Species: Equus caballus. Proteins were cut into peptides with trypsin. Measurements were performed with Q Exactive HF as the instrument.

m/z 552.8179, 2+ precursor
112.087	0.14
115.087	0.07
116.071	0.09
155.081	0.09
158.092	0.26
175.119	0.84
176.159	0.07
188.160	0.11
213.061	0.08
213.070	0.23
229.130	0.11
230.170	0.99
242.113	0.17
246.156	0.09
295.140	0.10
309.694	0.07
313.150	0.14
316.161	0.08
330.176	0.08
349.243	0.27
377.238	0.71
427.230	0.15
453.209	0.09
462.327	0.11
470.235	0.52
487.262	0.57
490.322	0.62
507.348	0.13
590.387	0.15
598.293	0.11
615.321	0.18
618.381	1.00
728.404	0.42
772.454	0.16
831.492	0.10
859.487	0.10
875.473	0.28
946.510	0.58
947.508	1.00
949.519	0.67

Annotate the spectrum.
175.12 = y1 +R; 246.16 = y2 +A; 487.26 = y5 +PGS; 615.32 = y6 +Q; 728.40 = y7 +L; 377.24 = b1 +(+229.16)-F; 490.32 = b2 +L; 618.38 = b3 +Q; 772.45 = b5 +PG; 859.49 = b6 +S; 158.09 = y1-NH3; 229.13 = y2-NH3; 316.16 = y3-NH3; 470.24 = y5-NH3; 598.29 = y6-NH3; 349.24 = a1; 462.33 = a2; 590.39 = a3; 831.49 = a6; 155.08 = PG internal; 242.11 = PGS internal; 313.15 = PGSA internal; 112.09 = imm(R-NH3); 230.17 = cleaved tag

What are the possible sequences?
(+229.16)-FLQPGSAR
Confidence: 0.99